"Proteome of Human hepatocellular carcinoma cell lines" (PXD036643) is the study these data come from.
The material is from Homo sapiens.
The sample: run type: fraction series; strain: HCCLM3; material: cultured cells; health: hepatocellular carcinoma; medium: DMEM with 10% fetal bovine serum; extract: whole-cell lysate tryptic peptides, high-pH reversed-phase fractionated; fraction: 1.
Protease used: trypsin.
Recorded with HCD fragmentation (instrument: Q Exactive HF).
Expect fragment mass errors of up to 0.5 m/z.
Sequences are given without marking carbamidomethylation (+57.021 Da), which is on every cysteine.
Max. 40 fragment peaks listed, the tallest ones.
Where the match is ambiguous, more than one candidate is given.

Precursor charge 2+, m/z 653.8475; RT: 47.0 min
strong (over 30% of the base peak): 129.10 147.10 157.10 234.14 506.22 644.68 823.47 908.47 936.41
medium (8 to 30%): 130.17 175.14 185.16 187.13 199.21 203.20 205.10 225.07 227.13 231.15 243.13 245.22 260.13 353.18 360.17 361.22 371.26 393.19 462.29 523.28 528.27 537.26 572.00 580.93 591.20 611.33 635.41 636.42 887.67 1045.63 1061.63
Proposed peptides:
  RFSDFLGLHSK (confidence 99%)
Mods: none; Matched intensity: 43%; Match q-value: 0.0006
Matched peaks:
mz,ion
129.10,a1 or y1-H2O
147.10,y1
234.14,y2
353.18,y3-H2O
371.26,y3
506.22,b4
523.28,y5-H2O
537.26,b9(2+)
580.93,b10(2+)
644.68,precursor-H2O(2+)
823.47,b7
936.41,b8